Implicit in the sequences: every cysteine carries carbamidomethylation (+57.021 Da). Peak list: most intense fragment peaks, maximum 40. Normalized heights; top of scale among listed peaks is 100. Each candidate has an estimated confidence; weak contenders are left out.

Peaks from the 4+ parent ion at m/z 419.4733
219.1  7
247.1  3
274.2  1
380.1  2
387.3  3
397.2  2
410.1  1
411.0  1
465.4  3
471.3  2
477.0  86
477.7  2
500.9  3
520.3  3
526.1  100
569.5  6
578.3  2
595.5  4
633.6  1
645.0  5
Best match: VFYQHNRDEVIVR (almost certain, 99%)
Elemental formula: C75H115N23O21; Matched intensity: 90%; Backbone bonds with an ion: 5 of 12; Protein: DNA-directed RNA polymerase subunit epsilon (rpoY, Q931U1); Location: 6-18; Observed mass: 1673.864 Da; Residues whose order the peaks leave open: Y3-Q4, H5-E9, I11-R13
Assignments: 219.1 is a2 | 247.1 is b2 | 387.3 is y3 | 477.0 is y11 3+ | 526.1 is y12 3+ | 569.5 is y9 2+ | 595.5 is b9 2+ | 645.0 is b10 2+

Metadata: The specimen is from Staphylococcus aureus subsp. aureus str. Newman. Experimental condition: strain: Newman; material: cells; medium: chemically defined medium without methionine; treatment: methionine addition after methionine deprivation; dose: 10 mM methionine. Protein digestion was performed with trypsin. Low-resolution MS/MS; allow 0.5 m/z on fragment masses.